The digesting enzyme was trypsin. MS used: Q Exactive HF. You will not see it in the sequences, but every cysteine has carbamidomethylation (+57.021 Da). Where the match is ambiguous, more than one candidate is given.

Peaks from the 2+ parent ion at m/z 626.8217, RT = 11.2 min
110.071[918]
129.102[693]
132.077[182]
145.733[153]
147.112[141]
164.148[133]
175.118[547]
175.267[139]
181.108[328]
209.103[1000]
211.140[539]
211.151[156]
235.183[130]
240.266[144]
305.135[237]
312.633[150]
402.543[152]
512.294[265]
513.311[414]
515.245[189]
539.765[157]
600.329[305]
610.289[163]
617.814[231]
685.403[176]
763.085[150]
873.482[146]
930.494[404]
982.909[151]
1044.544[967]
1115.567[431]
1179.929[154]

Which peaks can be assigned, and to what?
175.118 y1 +R, 685.403 y6, 873.482 y8 +ST, 930.494 y9 +G, 1044.544 y10 +N, 1115.567 y11 +A, 209.103 b2 +HA, 539.765 b11^2, 305.135 b3-18, 181.108 a2, 617.814 prec-18^2, 110.071 H immonium

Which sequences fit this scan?
1. HANGSTPTAQLR (high, 99%)

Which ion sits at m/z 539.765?
m/z 539.765 represents b11^2, namely the first 11 residues (HANGSTPTAQL), charge 2+.